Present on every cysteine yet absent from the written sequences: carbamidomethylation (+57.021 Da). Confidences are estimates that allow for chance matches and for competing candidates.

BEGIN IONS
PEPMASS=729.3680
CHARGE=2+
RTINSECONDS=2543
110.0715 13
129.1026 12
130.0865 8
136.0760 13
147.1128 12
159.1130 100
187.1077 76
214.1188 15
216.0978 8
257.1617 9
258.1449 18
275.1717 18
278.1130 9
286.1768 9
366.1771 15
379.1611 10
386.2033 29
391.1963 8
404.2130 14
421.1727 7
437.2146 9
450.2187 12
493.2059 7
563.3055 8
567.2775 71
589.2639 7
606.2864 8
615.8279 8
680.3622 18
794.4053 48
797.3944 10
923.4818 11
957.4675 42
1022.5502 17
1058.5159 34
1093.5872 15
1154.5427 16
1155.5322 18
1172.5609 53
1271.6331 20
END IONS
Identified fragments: y1+ = 147.1128, y2+ = 275.1717, y3+ = 404.2130, y4+ = 567.2775, y5+ = 680.3622, y6+ = 794.4053, y7+ = 957.4675, y8+ = 1058.5159, y9+ = 1172.5609, y10+ = 1271.6331, b2+ = 187.1077, b3+ = 286.1768, y1-H2O+ = 129.1026, y1-NH3+ = 130.0865, y2-H2O+ = 257.1617, y2-NH3+ = 258.1449, y3-H2O+ = 386.2033, y9-H2O+ = 1154.5427, y9-NH3+ = 1155.5322, a2+ = 159.1130, internal VN = 214.1188, internal NT = 216.0978, internal YN = 278.1130, internal NTY = 379.1611, internal YNI = 391.1963, internal YEQ = 421.1727, internal NTYN = 493.2059, immonium Y = 136.0760
Candidate: SVVNTYNIYEQK - confident, 99%
Modifications: none; Monoisotopic mass: 1456.7198 Da; Matched intensity: 84%; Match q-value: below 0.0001
Apparently also in the isolation window: IDHAVNFVISTDK (2+, m/z 729.88): b3+ = 366.1771, b4+ = 437.2146, y4+ = 450.2187, y5+ = 563.3055, b7+ = 797.3944, y8+ = 923.4818, y9+ = 1022.5502, y10+ = 1093.5872

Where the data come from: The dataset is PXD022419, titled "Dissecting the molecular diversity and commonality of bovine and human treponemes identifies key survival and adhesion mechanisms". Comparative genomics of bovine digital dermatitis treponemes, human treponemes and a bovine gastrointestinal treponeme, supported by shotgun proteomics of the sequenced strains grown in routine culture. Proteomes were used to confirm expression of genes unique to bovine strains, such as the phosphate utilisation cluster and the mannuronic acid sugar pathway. The sample: organism: Treponema phagedenis; material: cell pellet. Digestion enzyme: trypsin. These spectra were measured on Q Exactive.